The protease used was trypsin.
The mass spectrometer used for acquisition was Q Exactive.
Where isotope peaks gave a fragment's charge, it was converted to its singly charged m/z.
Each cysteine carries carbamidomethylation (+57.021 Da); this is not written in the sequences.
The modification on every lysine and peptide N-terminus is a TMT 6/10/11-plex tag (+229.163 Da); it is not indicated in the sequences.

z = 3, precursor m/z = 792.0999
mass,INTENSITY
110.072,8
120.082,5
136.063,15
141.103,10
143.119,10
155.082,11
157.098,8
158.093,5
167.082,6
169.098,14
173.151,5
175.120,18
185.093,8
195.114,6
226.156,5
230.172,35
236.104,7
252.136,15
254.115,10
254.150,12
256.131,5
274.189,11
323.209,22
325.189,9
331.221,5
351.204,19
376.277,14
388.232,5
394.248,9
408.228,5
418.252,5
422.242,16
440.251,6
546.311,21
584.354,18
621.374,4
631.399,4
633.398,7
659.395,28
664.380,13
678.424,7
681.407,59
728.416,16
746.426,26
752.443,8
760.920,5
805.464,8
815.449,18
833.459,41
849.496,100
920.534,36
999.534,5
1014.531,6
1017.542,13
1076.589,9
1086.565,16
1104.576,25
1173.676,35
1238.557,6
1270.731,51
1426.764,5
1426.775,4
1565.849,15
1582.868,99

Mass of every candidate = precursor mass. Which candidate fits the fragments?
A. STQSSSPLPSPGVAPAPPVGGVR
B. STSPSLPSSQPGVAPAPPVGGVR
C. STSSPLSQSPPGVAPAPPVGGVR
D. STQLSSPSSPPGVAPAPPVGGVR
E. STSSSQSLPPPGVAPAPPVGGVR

D
In terms of matched b and y ions, the counts are 12 for A, 10 for B, 13 for C, 17 for D and 12 for E.

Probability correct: 99%
Identified fragments: int(AP-28) at 141.103 | int(PG) at 155.082 | int(GV) at 157.098 | y(1)-17 at 158.093 | int(SP-18) at 167.082 | int(AP) at 169.098 | y(1) at 175.120 | int(SP) at 185.093 | int(PP) at 195.114 | intact tag at 230.172 | int(PPG) at 252.136 | int(PGV) at 254.150 | y(2) at 274.189 | int(PGVA) at 325.189 | int(PPGV) at 351.204 | y(4) at 388.232 | int(PPVGG) at 408.228 | b(2) at 418.252 | int(PPGVA) at 422.242 | b(3) at 546.311 | y(6) at 584.354 | a(4) at 631.399 | b(4) at 659.395 | y(7)-17 at 664.380 | y(7) at 681.407 | b(5)-18 at 728.416 | b(5) at 746.426 | y(8) at 752.443 | a(6) at 805.464 | b(6)-18 at 815.449 | b(6) at 833.459 | y(9) at 849.496 | y(10) at 920.534 | b(8)-18 at 999.534 | b(8) at 1017.542 | a(9) at 1076.589 | b(9)-18 at 1086.565 | b(9) at 1104.576 | y(13) at 1173.676 | y(14) at 1270.731 | y(16)-18 at 1426.775